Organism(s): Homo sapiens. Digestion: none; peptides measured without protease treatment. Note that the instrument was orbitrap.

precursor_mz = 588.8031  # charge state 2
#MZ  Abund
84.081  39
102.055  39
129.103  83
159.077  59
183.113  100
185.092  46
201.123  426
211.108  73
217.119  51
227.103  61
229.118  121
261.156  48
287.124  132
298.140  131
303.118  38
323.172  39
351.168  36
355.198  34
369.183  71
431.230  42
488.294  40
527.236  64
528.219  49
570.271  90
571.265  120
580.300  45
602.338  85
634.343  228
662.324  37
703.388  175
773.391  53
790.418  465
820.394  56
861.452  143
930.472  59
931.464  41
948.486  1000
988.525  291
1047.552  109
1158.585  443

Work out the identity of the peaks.
261.156 -> y(2) +NK, 488.294 -> y(4) +AR, 602.338 -> y(5) +N, 703.388 -> y(6) +T, 790.418 -> y(7) +S, 861.452 -> y(8) +A, 431.230 -> y(8)++, 948.486 -> y(9) +S, 1047.552 -> y(10) +V, 229.118 -> b(2) +EV, 129.103 -> y(1)-H2O, 773.391 -> y(7)-NH3, 930.472 -> y(9)-H2O, 931.464 -> y(9)-NH3, 211.108 -> b(2)-H2O, 298.140 -> b(3)-H2O, 102.055 -> a(1), 201.123 -> a(2), 159.077 -> int. SA, 84.081 -> Imm-K-NH3

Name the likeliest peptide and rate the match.
EVSASTNARNK
P(correct): 99%
Next best: none in contention

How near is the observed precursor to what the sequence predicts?
By calculation the m/z is 588.8020, which means an error of +1.9 ppm.

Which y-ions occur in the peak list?
y2, y4, y5, y6, y7, y8, y9 and y10.